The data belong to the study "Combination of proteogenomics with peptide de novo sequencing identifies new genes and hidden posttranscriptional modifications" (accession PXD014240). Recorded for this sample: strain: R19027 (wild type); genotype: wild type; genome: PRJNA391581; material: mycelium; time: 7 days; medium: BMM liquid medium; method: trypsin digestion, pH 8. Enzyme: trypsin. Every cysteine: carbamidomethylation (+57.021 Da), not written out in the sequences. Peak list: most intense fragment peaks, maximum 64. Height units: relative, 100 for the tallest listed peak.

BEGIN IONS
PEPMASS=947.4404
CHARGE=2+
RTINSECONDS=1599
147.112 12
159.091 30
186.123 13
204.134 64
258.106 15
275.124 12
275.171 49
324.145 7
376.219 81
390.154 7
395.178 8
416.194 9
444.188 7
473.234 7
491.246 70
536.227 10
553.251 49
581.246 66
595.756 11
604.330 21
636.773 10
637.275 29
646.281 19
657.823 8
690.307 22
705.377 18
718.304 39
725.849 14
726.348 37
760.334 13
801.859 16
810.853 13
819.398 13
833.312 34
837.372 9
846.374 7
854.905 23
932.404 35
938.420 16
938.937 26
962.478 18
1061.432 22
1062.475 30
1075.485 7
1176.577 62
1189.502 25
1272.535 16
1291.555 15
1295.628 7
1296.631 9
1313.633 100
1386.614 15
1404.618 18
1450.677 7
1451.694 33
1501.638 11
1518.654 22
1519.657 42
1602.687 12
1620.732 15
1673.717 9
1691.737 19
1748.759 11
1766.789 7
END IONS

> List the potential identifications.
GEAWHHDVEQTIDTAGK [near certain]

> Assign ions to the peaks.
1313.633 y12
376.219 y4
491.246 y5
581.246 b5
204.134 y2
1176.577 y11
275.171 y3
553.251 a5
718.304 b6
932.404 b8
159.091 imm. W
1189.502 b10
1518.654 b13
690.307 a6
604.330 y6
962.478 y9
705.377 y7
1272.535 b11-H2O
258.106 b3
1386.614 b12-NH3
725.849 y13²⁺
186.123 y2-H2O
1602.687 b14-NH3
147.112 y1
275.124 internal HH
1501.638 b13-NH3
636.773 b11-H2O²⁺
1296.631 y12-H2O iso1
1673.717 b15-NH3
416.194 a4
473.234 y5-H2O
1295.628 y12-H2O
324.145 internal WH
444.188 b4
390.154 internal HHD

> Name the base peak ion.
Ion: y12. m/z: 1313.633. Corresponds to the last 12 residues (HDVEQTIDTAGK), charge 1+.

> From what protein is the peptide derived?
Metallo-beta-lactamase domain-containing protein (SMACR_07719, A0A8S8ZB48), residues 300 to 316.

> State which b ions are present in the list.
b3, b4, b5, b6, b8, b10 and b13.